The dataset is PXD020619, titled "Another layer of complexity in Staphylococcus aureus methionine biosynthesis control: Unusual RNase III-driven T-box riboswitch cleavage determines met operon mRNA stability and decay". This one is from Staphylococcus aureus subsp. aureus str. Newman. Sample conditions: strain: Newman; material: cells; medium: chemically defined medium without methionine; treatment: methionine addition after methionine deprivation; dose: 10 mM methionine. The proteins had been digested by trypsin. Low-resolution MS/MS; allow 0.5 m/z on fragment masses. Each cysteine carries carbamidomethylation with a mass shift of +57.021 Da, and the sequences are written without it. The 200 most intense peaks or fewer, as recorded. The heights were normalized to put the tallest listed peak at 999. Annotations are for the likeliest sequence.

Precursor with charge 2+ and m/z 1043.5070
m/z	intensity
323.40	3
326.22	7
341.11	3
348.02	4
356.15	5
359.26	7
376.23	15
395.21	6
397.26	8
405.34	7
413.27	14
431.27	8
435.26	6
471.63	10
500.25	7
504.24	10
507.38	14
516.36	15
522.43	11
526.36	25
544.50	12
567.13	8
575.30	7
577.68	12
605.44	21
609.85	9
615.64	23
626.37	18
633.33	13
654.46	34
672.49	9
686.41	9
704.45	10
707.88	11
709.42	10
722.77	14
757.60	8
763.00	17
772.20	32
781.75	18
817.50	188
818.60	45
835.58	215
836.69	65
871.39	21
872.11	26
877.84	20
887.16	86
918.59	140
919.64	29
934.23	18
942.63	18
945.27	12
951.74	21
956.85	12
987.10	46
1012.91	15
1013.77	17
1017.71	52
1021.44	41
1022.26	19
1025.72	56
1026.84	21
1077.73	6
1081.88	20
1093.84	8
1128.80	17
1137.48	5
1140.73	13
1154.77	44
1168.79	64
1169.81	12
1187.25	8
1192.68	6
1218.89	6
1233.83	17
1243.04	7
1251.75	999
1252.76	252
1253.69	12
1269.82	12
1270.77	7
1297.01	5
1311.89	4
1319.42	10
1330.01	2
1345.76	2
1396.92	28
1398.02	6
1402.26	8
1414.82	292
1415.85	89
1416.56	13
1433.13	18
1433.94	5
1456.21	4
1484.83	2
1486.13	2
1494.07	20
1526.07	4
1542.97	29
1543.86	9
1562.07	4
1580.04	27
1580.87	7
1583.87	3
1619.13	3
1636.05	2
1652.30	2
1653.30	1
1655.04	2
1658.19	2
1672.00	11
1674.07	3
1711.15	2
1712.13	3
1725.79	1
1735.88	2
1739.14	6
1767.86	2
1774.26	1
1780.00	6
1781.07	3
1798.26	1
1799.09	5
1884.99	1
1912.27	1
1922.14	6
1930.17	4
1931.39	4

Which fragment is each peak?
817.50 y7
918.59 y8 +T
1017.71 y9 +V
1154.77 y10 +H
1251.75 y11 +P
1414.82 y12 +Y
1542.97 y13 +K
772.20 y13++
887.16 y15++ +TE
951.74 y16++ +E
987.10 y17++ +A
835.58 b7
1168.79 b10 +PHV
1580.04 b13 +TYF
1396.92 y12-H2O
526.36 b5-H2O
919.64 y8 isotope
1169.81 b10 isotope
1398.02 y12-H2O isotope
1543.86 y13 isotope
1580.87 b13 isotope

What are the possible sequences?
IAETEKYPHVTYFMSGGR
Estimated probability: 0.99

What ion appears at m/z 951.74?
m/z 951.74 is identified as y16++, representing the last 16 residues (ETEKYPHVTYFMSGGR), charge 2+.

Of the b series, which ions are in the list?
b7, b10 and b13.